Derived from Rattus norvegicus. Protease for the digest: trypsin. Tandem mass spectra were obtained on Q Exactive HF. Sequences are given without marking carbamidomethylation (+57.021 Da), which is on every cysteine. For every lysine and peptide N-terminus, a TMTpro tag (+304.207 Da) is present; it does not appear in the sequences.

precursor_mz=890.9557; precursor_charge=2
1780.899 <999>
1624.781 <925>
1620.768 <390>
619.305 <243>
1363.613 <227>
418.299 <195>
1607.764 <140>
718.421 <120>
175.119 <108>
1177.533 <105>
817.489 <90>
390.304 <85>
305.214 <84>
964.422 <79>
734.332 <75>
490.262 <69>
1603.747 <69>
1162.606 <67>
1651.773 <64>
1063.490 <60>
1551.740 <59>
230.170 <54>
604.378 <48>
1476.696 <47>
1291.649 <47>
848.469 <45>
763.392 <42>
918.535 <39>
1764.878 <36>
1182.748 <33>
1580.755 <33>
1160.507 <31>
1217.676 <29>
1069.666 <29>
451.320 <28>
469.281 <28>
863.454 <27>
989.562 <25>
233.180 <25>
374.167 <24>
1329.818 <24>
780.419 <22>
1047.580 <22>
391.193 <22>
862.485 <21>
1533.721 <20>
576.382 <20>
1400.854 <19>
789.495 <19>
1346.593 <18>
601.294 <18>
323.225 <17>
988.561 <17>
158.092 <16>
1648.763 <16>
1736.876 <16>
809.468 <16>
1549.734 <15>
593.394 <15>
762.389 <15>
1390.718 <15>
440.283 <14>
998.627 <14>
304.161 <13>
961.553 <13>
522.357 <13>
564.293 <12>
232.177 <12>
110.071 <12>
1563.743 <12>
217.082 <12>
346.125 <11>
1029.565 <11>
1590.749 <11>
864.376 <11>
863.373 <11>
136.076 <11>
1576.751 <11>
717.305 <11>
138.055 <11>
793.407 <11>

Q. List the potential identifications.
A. LWNVTEDEVSER
Certainty: 0.99
Next best: none found

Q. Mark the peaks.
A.
158.092 → y1-NH3
175.119 → y1
304.161 → y2
305.214 → whole tag
346.125 → TED internal
374.167 → y3-NH3
390.304 → a1
391.193 → y3
418.299 → b1
490.262 → y4
576.382 → a2
601.294 → y5-H2O
604.378 → b2
619.305 → y5
717.305 → y6-NH3
718.421 → b3
734.332 → y6
789.495 → a4
817.489 → b4
863.373 → y7
864.376 → y7 13C
918.535 → b5
964.422 → y8
1029.565 → b6-H2O
1047.580 → b6
1063.490 → y9
1160.507 → y10-NH3
1162.606 → b7
1177.533 → y10
1291.649 → b8
1346.593 → y11-NH3
1363.613 → y11
1390.718 → b9
1780.899 → precursor

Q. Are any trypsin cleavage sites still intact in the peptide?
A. None present.

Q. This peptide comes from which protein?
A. Protein odr-4 homolog (Odr4, A0A8I6AVP7), residues 124 to 135.

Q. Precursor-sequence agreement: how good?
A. The theoretical value, m/z 890.9555, yields a relative error of +0.3 ppm.

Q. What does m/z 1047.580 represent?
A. Peak at m/z 1047.580, assigned b6: the first 6 residues (LWNVTE), charge 1+.